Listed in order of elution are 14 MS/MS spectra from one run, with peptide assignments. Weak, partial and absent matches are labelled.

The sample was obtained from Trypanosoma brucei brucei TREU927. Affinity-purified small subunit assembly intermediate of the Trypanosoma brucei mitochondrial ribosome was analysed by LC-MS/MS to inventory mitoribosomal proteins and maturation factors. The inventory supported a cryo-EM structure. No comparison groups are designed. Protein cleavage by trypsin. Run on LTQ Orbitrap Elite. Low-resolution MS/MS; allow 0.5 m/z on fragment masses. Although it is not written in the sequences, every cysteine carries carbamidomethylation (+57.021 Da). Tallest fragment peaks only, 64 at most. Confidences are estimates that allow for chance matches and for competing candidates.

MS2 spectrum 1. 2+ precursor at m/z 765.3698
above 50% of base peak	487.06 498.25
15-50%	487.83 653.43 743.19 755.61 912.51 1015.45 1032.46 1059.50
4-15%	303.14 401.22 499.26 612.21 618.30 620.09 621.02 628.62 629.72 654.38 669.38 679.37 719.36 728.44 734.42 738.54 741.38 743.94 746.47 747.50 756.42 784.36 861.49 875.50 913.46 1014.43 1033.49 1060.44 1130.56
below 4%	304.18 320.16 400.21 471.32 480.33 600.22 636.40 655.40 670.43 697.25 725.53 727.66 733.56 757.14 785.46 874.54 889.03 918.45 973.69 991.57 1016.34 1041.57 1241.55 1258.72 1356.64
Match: TAVQAFQN[Deamidated]GNPPER
How sure: near certain
Other possibilities: none in contention
Measured neutral mass: 1528.725 Da
Residues whose order the peaks leave open: T1-A2, E13-R14
Annotation: {"y2+": 304.18, "y3+": 401.22, "y4+": 498.25, "y5+": 612.21, "y6+": 669.38, "y7+": 784.36, "y8+": 912.51, "y9+": 1059.50, "y10+": 1130.56, "y11+": 1258.72, "y11++": 629.72, "y12++": 679.37, "b4+": 400.21, "b5+": 471.32, "b6+": 618.30, "b7+": 746.47, "b8+": 861.49, "b9+": 918.45, "b10+": 1032.46, "y4-H2O+": 480.33, "y9-H2O+": 1041.57, "y11-NH3+": 1241.55, "y11-H2O++": 621.02, "b6-H2O+": 600.22, "b7-H2O+": 728.44, "b10-H2O+": 1014.43, "b10-NH3+": 1015.45, "y4+ M+1": 499.26, "y6+ M+1": 670.43, "y7+ M+1": 785.46, "y8+ M+1": 913.46, "b10-NH3+ M+1": 1016.34, "b10+ M+1": 1033.49, "y9+ M+1": 1060.44}

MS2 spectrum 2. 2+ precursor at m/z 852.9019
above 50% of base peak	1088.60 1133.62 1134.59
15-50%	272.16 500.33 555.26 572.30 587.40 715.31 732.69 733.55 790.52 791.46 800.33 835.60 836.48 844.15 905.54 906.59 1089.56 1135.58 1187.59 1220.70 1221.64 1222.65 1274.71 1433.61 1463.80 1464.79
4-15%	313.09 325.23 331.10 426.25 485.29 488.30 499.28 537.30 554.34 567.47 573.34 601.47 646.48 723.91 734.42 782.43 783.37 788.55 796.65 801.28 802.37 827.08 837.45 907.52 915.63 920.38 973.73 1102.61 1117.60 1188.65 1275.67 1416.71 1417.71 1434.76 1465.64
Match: IQNESPMN[Deamidated]GSFNLPR
How sure: near certain
Other possibilities: none in contention
Measured neutral mass: 1703.789 Da
Residues whose order the peaks leave open: N3-E4, P6-M7, G9-S10, N12-L13, P14-R15
Annotation: {"y2+": 272.16, "y4+": 499.28, "y5+": 646.48, "y7+": 790.52, "y8+": 905.54, "y10+": 1133.62, "y10++": 567.47, "y11+": 1220.70, "y13+": 1463.80, "y13++": 732.69, "y14++": 796.65, "b4+": 485.29, "b5+": 572.30, "b7+": 800.33, "b8+": 915.63, "b13+": 1433.61, "b5-H2O+": 554.34, "b5-NH3+": 555.26, "b7-H2O+": 782.43, "b13-NH3+": 1416.71, "parent-H2O++": 844.15, "b5+ M+1": 573.34, "y7+ M+1": 791.46, "b7+ M+1": 801.28, "y8+ M+1": 906.59, "y11+ M+1": 1221.64, "b13+ M+1": 1434.76}

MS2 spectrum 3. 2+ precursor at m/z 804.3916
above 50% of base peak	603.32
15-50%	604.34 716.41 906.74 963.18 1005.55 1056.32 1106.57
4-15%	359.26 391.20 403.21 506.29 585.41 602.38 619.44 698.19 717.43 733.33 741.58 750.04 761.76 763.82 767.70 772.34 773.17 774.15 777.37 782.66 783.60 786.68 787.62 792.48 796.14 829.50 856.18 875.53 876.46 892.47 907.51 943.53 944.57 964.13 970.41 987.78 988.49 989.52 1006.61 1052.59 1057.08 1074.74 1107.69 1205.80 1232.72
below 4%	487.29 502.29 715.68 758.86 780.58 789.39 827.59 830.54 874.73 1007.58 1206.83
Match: VDGMVYNLLPN[Deamidated]SER
How sure: very likely
Other possibilities: none in contention
Measured neutral mass: 1606.769 Da
Residues whose order the peaks leave open: V1-M4, S12-R14
Annotation: {"y3+": 391.20, "y4+": 506.29, "y5+": 603.32, "y6+": 716.41, "y7+": 829.50, "y8+": 943.53, "y9+": 1106.57, "y10+": 1205.80, "b4+": 403.21, "b5+": 502.29, "b8+": 892.47, "b9+": 1005.55, "b8-NH3+": 875.53, "b9-NH3+": 988.49, "y5+ M+1": 604.34, "y6+ M+1": 717.43, "b8-NH3+ M+1": 876.46, "y8+ M+1": 944.57, "b9-NH3+ M+1": 989.52, "b9+ M+1": 1006.61, "y9+ M+1": 1107.69, "y10+ M+1": 1206.83}

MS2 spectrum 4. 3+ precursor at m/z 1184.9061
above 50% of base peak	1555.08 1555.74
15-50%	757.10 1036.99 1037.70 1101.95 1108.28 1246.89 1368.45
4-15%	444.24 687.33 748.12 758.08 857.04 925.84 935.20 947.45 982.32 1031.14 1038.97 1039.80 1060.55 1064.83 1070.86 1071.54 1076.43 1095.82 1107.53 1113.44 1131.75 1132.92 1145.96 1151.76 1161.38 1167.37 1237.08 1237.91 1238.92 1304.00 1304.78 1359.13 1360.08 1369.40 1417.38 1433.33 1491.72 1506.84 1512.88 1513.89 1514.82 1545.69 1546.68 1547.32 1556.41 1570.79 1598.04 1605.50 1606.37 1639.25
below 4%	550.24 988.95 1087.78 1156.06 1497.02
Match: VDQTPFEEDQTWLLHSIPVQQ[Deamidated]LEMHHHEK
How sure: toss-up
Other possibilities: VDQTPFEEDQTWLLHSIPVQ[Deamidated]QLEMHHHEK - long shot; VDQTPFEEDQ[Deamidated]TWLLHSIPVQQLEMHHHEK - long shot
Localization is not certain.
Measured neutral mass: 3551.696 Da
Annotation for the first candidate: {"y4+": 550.24, "y5+": 687.33, "y7+": 947.45, "y8+": 1060.55, "y12+": 1513.89, "y16++": 982.32, "y17++": 1038.97, "y20++": 1246.89, "y23++": 1433.33, "y24++": 1506.84, "y25++": 1555.08, "y25+++": 1036.99, "y26++": 1605.50, "b4+": 444.24, "b23++": 1368.45, "b26++": 1570.79, "b27++": 1639.25, "y20-H2O++ or b21-H2O++": 1237.91, "b22++ or y21++": 1304.00, "y25-H2O++ or y25-NH3++": 1546.68, "y12+ M+1": 1514.82}

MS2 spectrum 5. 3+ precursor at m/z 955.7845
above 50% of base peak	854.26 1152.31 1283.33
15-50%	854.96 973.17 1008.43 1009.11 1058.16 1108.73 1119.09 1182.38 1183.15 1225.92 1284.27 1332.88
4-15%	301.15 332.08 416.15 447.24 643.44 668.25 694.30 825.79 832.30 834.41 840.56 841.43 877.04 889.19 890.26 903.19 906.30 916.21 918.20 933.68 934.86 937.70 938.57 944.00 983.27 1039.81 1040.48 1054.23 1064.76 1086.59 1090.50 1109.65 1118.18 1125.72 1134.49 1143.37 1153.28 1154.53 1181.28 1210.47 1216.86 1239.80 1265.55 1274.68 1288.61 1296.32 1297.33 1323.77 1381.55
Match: NSVDFSTVANYFADSYGQKQPVN[Deamidated]GQK
How sure: very likely
Other possibilities: none in contention
Measured neutral mass: 2864.332 Da
Residues whose order the peaks leave open: N1-S2, F12-Q20, P21-V22, Q25-K26
Annotation: {"y3+": 332.08, "y4+": 447.24, "y6+": 643.44, "y15++": 834.41, "y16++": 916.21, "y17++": 973.17, "y18++": 1008.43, "y19++": 1058.16, "y20++": 1108.73, "y21++": 1152.31, "y22++": 1225.92, "y23++": 1283.33, "y24++": 1332.88, "b3+": 301.15, "b4+": 416.15, "b24++": 1296.32, "b8-H2O+": 832.30}

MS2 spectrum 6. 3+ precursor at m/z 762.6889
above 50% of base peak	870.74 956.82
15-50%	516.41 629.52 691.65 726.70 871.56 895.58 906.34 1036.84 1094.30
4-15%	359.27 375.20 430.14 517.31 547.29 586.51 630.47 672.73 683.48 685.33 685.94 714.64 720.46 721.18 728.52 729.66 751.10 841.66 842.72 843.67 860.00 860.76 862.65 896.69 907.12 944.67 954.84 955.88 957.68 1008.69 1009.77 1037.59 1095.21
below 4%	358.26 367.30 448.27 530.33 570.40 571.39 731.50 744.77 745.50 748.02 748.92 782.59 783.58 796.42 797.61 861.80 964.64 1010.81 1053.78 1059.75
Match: VDCTAPLWFDDTEQNLLAR and a sodium ion in place of a proton (+21.982 Da), position not fixed by the fragments
How sure: very likely
Other possibilities: none in contention
Measured neutral mass: 2285.045 Da
Annotation: {"y3+": 359.27, "y5+": 586.51, "y11++": 672.73, "y14++": 870.74, "y15++": 906.34, "y16++": 956.82, "y17++": 1036.84, "y18++": 1094.30, "b3+": 375.20, "b5+": 547.29}

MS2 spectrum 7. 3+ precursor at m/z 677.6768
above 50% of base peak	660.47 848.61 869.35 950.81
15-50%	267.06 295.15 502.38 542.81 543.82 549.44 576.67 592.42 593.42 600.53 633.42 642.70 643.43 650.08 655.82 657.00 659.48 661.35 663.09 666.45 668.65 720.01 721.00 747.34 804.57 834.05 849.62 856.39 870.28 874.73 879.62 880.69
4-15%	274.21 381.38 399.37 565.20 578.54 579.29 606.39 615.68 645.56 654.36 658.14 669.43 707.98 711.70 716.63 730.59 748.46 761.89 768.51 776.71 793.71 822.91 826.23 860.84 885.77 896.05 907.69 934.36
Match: MYANIEPNEVTFVLQLK + a sodium ion in place of a proton (+21.982 Da) (site open)
How sure: very likely
Other possibilities: none in contention
Measured neutral mass: 2030.009 Da
Annotation: {"y5+": 600.53, "y7+": 848.61, "y12++": 720.01, "y13++": 776.71, "y15++": 869.35, "y16++": 950.81, "b2+": 295.15, "b9++": 542.81, "b10++": 592.42, "b12++": 716.63, "y7+ M+1": 849.62}

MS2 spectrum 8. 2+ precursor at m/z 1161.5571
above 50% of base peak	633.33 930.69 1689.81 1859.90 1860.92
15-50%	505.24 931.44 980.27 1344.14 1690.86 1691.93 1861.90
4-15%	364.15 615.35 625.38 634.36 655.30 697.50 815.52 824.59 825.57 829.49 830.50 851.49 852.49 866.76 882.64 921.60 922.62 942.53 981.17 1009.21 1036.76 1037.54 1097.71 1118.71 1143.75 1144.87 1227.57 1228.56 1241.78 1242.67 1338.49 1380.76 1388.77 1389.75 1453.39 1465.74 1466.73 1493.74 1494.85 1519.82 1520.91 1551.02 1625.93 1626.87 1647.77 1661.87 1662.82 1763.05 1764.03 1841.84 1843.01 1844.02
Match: unidentified
Measured neutral mass: 2321.100 Da

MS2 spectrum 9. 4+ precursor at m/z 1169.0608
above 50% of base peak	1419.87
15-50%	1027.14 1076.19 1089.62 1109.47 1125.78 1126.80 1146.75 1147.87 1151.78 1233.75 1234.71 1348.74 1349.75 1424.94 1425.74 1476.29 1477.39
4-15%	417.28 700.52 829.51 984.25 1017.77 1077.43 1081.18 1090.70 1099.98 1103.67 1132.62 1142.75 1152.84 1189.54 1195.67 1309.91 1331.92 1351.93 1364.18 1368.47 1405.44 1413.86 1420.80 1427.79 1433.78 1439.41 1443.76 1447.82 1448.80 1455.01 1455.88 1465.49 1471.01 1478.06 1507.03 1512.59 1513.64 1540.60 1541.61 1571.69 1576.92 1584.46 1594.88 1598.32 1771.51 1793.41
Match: FPTAPAYGLTLWDVEYPDQHRDDYVQFVDSGPYEQVNIAR picked at isotope +1
How sure: toss-up
Other possibilities: FPTAPAYGLTLWDVEYPDQ[Deamidated]HRDDYVQFVDSGPYEQVNIAR - long shot; FPTAPAYGLTLWDVEYPDQHR[Deamidated]DDYVQFVDSGPYEQVNIAR - long shot; FPTAPAYGLTLWDVEYPDQHRDDYVQ[Deamidated]FVDSGPYEQVNIAR - long shot
Measured neutral mass: 4672.214 Da (M+1 peak)
Annotation for the first candidate: {"y6+": 700.52, "y7+": 829.51, "y9+": 1089.62, "y10+": 1146.75, "y11+": 1233.75, "y12+": 1348.74, "y13+": 1447.82, "y14+": 1594.88, "y24++": 1424.94, "b4+": 417.28, "b11+": 1132.62, "b13+": 1433.78, "b20++": 1151.78, "b26+++": 1027.14, "b27+++": 1076.19, "y14-H2O+": 1576.92, "y22-H2O++": 1309.91, "b20-H2O++": 1142.75, "y9+ M+1": 1090.70, "y11+ M+1": 1234.71, "y12+ M+1": 1349.75}

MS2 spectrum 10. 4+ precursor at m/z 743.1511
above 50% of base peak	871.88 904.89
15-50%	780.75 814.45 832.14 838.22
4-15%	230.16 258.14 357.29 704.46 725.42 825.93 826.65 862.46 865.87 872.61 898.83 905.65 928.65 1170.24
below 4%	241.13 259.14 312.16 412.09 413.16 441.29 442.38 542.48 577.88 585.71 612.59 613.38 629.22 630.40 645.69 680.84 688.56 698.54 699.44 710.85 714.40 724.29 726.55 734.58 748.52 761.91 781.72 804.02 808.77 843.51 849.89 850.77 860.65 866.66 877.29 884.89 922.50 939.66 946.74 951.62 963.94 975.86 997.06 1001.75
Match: WAVTATPLHNNIEDIQN[Deamidated]LLHFVGLPR
How sure: toss-up
Other possibilities: WAVTATPLHNNIEDIQNLLHFVGLPR picked at isotope +1 - long shot; WAVTATPLHNNIEDIQ[Deamidated]NLLHFVGLPR - long shot
Either deamidation, or the instrument picked a heavier isotope.
Measured neutral mass: 2968.575 Da
Annotation for the first candidate: {"y4+": 442.38, "y6+": 688.56, "y14++": 826.65, "y17++": 997.06, "y20+++": 780.75, "y21+++": 814.45, "y23+++": 871.88, "y24+++": 904.89, "y25+++": 928.65, "b2+": 258.14, "b3+": 357.29, "b6+": 630.40, "y22-H2O+++": 832.14, "a2+": 230.16}

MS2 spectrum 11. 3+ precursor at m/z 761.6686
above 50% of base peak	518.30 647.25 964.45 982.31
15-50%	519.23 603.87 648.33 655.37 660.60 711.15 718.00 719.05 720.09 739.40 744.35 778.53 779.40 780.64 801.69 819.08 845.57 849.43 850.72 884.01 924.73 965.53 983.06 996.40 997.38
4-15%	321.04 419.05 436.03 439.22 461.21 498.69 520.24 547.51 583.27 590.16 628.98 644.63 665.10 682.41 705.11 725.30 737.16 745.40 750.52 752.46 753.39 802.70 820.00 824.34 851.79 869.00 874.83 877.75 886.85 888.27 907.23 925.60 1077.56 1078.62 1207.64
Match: CCDFVYEPLLDAMEPVFR and a sodium ion in place of a proton (+21.982 Da), position not fixed by the fragments
How sure: very likely
Other possibilities: none in contention
Measured neutral mass: 2281.984 Da
Annotation: {"y4+": 518.30, "y5+": 647.25, "y6+": 778.53, "y7+": 849.43, "y8+": 964.45, "y9+": 1077.56, "y11++": 644.63, "y13++": 801.69, "y14++": 850.72, "y15++": 924.73, "y16++": 982.31, "b2+": 321.04, "b3+": 436.03, "b4+": 583.27, "b5+": 682.41, "b7+": 996.40, "b9++": 603.87, "b10++": 660.60, "b11++": 718.00, "b13++": 819.08, "y4+ M+1": 519.23, "y5+ M+1": 648.33, "y8+ M+1": 965.53, "b7+ M+1": 997.38, "y9+ M+1": 1078.62}

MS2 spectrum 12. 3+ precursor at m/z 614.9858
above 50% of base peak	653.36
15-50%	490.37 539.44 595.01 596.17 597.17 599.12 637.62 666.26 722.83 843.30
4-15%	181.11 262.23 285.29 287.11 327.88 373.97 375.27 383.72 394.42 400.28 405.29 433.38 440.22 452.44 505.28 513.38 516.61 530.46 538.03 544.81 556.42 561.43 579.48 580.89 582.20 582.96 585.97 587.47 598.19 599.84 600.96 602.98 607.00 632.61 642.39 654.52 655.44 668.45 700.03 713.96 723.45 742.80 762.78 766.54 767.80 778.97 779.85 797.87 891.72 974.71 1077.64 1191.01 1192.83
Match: ASQLLGWAEVLYDLSR and a sodium ion in place of a proton (+21.982 Da), position not fixed by the fragments
How sure: very likely
Other possibilities: none in contention
Measured neutral mass: 1841.936 Da
Annotation: {"y2+": 262.23, "y3+": 375.27, "y4+": 490.37, "y5+": 653.36, "y6+": 766.54, "y7++": 433.38, "y10++": 637.62, "y11++": 666.26, "y12++": 722.83, "y13++": 778.97, "y14++": 843.30, "b3+": 287.11, "b4+": 400.28, "b5+": 513.38, "b10+": 1077.64, "b10++": 539.44, "b11++": 596.17, "b8-H2O++": 405.29, "b10-H2O++": 530.46, "b12-H2O++": 668.45, "y5+ M+1": 654.52}

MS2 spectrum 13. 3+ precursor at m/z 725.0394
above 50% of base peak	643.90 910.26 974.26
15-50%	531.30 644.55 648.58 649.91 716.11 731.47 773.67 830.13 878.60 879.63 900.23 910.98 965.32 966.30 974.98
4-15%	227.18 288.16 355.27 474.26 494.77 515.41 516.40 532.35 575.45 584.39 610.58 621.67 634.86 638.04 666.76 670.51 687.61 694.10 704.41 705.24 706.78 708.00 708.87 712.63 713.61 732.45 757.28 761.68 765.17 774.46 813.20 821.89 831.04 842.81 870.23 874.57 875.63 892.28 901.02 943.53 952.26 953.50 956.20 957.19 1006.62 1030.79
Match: LLQCLDGMLTQFSLGWLR with a sodium ion in place of a proton (+21.982 Da); the site is not settled
How sure: very likely
Other possibilities: none in contention
Measured neutral mass: 2172.096 Da
Annotation: {"y2+": 288.16, "y3+": 474.26, "y4+": 531.30, "y5+": 644.55, "y6+": 731.47, "y7+": 878.60, "y8+": 1006.62, "y12++": 705.24, "y13++": 773.67, "y14++": 830.13, "y15++": 910.26, "y16++": 974.26, "y17++": 1030.79, "b2+": 227.18, "b3+": 355.27, "b4+": 515.41, "b8+": 953.50, "b10++": 584.39, "b11++": 648.58, "b16++": 943.53, "b10-H2O++": 575.45, "b4+ M+1": 516.40, "y4+ M+1": 532.35, "y6+ M+1": 732.45, "y7+ M+1": 879.63}

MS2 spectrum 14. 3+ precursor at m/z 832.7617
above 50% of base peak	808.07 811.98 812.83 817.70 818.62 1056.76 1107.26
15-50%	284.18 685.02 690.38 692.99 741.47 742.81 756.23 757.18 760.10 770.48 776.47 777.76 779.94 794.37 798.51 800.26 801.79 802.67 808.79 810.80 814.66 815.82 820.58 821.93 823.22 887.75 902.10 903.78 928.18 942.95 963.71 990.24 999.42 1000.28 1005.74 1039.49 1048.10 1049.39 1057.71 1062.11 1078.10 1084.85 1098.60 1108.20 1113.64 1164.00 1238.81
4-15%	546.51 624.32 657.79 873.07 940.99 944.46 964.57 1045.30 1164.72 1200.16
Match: VALTDAASVASLMMTAEAAVVDLPK and a sodium ion in place of a proton (+21.982 Da), position not fixed by the fragments
How sure: long shot
Other possibilities: none in contention
Measured neutral mass: 2495.263 Da
Annotation: {"y7+": 741.47, "y14++": 756.23, "y18++": 928.18, "y20++": 999.42, "y21++": 1056.76, "y22++": 1107.26, "y23++": 1164.00, "b3+": 284.18}